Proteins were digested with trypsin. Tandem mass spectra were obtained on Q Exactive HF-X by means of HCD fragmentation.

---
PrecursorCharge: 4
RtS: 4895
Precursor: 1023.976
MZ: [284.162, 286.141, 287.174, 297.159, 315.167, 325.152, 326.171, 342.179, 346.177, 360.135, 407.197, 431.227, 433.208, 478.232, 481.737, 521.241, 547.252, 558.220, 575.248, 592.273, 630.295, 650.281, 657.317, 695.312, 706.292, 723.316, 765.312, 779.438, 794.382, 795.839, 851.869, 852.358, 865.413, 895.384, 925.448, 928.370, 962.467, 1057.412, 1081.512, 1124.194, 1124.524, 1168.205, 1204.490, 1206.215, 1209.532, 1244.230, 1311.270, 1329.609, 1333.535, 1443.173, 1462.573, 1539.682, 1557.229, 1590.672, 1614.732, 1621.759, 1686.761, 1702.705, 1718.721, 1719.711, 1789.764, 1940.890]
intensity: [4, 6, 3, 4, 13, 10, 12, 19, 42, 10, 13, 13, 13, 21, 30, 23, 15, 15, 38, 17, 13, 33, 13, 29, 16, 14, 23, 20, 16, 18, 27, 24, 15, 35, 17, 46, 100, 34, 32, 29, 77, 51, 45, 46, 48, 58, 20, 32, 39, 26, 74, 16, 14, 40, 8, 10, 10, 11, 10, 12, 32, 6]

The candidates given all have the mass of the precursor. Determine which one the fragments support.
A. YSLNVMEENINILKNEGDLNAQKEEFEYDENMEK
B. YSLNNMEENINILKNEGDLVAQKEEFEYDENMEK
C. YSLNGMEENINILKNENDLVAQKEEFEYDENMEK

Choice B (YSLNNMEENINILKNEGDLVAQKEEFEYDENMEK). Matched ions (b and y): 15 for A, 22 for B and 15 for C.

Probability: 99%
Annotation: y3 407.197 | y4 521.241 | y5 650.281 | y6 765.312 | y7 928.370 | y8 1057.412 | y9 1204.490 | y10 1333.535 | y11 1462.573 | y12 1590.672 | y12^2 795.839 | y13 1718.721 | y14 1789.764 | y14^2 895.384 | y22^2 1329.609 | y24^2 1443.173 | y24^3 962.467 | y28^3 1124.194 | b4 478.232 | b5 592.273 | b6 723.316 | b7 852.358 | b3-H2O 346.177 | b5-NH3 575.248 | b6-NH3 706.292 | internal GDL 286.141 | internal SLN-H2O 297.159 | internal SLN 315.167 | internal LNN 342.179 | internal NNM 360.135 | y28^3 M+1 1124.524 | y13 M+1 1719.711